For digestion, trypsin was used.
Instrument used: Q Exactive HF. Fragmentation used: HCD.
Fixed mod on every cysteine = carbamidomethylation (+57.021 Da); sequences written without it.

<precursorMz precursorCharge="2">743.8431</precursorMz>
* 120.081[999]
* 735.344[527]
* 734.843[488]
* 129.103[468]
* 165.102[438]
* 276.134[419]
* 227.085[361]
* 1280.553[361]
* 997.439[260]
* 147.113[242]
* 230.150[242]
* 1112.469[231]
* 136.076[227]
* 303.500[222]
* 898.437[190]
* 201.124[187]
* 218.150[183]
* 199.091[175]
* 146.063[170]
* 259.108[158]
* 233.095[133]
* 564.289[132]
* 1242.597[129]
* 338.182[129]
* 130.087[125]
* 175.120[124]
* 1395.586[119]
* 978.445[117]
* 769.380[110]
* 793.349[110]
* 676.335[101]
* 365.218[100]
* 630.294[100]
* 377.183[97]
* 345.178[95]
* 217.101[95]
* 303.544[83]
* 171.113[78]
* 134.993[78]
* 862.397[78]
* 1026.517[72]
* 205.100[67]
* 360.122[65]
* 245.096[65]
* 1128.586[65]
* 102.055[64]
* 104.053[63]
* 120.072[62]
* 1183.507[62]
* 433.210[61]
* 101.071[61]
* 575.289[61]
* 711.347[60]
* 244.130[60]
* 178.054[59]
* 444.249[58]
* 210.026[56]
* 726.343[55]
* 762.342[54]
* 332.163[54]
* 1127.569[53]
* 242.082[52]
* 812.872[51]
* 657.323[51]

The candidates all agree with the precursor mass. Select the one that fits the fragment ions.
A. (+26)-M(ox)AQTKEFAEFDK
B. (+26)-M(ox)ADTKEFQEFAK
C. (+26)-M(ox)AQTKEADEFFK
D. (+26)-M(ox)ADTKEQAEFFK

Answer: B

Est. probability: 0.90
Identified fragments: 101.07 = imm(Q) | 102.06 = imm(E) | 104.05 = imm(M) | 120.08 = imm(F) | 129.10 = y1-H2O | 130.09 = y1-NH3 | 146.06 = a1 | 147.11 = y1 | 201.12 = y2-NH3 | 217.10 = a2 | 218.15 = y2 | 227.09 = b2-H2O | 230.15 = int TK | 245.10 = b2 | 276.13 = int FQ | 345.18 = int DTK | 360.12 = b3 | 365.22 = y3 | 564.29 = y9^2 | 657.32 = y11^2 | 734.84 = precursor-H2O^2 | 735.34 = precursor-NH3^2 | 769.38 = y6 | 898.44 = y7 | 1026.52 = y8 | 1127.57 = y9 | 1242.60 = y10